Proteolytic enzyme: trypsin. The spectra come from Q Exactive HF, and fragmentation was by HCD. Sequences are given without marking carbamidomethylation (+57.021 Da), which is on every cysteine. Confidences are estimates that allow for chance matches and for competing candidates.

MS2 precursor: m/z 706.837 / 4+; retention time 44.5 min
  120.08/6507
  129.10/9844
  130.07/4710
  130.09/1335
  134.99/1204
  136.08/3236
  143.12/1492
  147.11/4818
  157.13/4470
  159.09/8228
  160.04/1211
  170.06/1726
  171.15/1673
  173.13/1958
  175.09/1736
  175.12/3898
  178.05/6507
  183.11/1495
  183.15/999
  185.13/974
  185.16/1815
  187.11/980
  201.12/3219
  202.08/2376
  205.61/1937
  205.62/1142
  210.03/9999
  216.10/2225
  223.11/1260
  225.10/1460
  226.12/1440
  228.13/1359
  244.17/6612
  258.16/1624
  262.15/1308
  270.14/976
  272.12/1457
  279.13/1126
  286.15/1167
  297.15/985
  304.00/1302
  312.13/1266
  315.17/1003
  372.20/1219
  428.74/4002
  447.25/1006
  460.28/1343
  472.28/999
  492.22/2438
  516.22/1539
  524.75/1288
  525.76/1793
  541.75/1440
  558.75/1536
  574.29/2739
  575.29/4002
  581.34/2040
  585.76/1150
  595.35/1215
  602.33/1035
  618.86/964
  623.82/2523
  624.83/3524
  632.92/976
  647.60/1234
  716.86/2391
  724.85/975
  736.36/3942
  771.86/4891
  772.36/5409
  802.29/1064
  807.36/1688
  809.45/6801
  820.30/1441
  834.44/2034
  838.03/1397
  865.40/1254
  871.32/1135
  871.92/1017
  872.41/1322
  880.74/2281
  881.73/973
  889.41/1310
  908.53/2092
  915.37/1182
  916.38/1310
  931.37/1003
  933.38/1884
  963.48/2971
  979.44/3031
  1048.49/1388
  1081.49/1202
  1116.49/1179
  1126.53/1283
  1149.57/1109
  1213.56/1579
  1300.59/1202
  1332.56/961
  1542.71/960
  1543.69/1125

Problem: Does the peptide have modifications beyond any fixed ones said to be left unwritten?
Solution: Negative.

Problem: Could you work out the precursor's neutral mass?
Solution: Result 2823.319 Da; calc: (m/z − 1.00728) × 4.

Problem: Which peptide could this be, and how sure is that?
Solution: ALKCEEHDVSLPLSEHNEPWFMR (prob. 0.99)

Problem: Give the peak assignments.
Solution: 120.08: F immonium; 157.13: a2; 159.09: W immonium; 175.12: y1; 185.13: b2; 492.22: b8^2+; 541.75: b9^2+; 558.75: y8^2+; 736.36: y5; 771.86: y12^2+; 772.36: y12^2+ 13C; 838.03: y20^3+; 865.40: y6; 871.92: y14^2+; 872.41: y14^2+ 13C; 880.74: y21^3+; 979.44: y7; 1116.49: y8; 1332.56: y10; 1542.71: y12